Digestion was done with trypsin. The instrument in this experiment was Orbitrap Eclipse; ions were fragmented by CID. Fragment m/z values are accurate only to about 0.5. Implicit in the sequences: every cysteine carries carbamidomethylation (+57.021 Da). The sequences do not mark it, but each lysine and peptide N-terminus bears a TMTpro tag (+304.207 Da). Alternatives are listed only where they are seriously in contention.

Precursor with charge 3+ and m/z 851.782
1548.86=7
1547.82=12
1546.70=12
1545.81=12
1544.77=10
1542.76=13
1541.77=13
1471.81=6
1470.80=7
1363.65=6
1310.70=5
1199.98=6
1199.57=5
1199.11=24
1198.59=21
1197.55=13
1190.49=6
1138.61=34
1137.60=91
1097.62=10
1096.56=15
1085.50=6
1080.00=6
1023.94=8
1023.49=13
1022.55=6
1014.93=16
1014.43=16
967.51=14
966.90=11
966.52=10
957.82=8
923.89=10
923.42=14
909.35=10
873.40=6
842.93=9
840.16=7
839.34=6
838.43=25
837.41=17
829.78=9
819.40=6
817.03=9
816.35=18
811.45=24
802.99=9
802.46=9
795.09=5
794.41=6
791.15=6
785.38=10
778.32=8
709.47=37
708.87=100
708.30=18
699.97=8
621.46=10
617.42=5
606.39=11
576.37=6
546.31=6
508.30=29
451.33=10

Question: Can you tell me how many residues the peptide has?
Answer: 18 residues in total.

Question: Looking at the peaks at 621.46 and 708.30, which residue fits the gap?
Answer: Subtraction gives 86.84, which matches the residue mass of serine (S) (87.03).

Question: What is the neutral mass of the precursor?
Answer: Mass (neutral) 2552.324 Da, computed as (m/z − 1.00728) × 3.

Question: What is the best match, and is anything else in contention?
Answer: TVAFDALDPESHEESLGK
Estimated probability: 99%
Alternative assignments: none

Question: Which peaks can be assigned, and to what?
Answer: 451.33 [y1]; 508.30 [y2]; 576.37 [b3]; 621.46 [y3]; 699.97 [y10-H2O 2+]; 708.30 [y4]; 708.87 [y10 2+]; 785.38 [b12-H2O 2+]; 794.41 [b12 2+]; 819.40 [y5-H2O]; 837.41 [y5]; 838.43 [b5]; 839.34 [b5 M+1]; 909.35 [b6]; 923.42 [b14 2+]; 966.52 [y6]; 966.90 [b15 2+]; 1014.43 [b16-H2O 2+]; 1022.55 [b7]; 1023.49 [b16 2+]; 1085.50 [y7-H2O]; 1137.60 [b8]; 1138.61 [b8 M+1]; 1190.49 [y8]; 1363.65 [b10]